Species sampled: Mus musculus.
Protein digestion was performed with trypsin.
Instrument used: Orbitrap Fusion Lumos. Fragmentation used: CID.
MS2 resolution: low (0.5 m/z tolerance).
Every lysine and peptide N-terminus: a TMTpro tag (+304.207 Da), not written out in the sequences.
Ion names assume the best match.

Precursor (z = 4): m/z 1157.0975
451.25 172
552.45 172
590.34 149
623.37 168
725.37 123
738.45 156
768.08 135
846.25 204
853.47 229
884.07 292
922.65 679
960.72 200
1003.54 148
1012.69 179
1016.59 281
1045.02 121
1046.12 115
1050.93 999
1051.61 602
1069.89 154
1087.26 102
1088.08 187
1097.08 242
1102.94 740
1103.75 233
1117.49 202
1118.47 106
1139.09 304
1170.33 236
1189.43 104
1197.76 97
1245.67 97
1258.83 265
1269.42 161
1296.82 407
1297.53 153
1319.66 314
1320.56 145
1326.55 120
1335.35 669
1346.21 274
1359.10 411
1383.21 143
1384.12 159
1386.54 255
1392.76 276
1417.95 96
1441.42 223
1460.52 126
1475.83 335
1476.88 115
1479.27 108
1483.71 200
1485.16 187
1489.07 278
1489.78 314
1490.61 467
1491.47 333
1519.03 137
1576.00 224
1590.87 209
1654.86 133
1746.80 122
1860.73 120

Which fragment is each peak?
451.25	y1
552.45	y2
623.37	y3
738.45	y4
853.47	y5
1016.59	y6
1117.49	y7
1319.66	y8
1475.83	y10
1590.87	y11
1746.80	y13
1860.73	y14
1346.21	y28^3
590.34	b3
1383.21	b17^2
922.65	b17^3
960.72	b18^3
1012.69	b20^3
1576.00	b21^2
1050.93	b21^3
1102.94	b23^3
1296.82	b27^3
1335.35	b28^3
1359.10	b29^3
1392.76	b30^3
1118.47	y7+i
1320.56	y8+i
1476.88	y10+i

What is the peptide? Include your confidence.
{"AVDAETAEKAFKQYANDNGVDGVW(+15.99)TYDDATK": "high"}

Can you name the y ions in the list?
y1, y2, y3, y4, y5, y6, y7, y8, y10, y11, y13, y14 and y28.

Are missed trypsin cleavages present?
No cut occurred after K9 and K12, so the count is 2.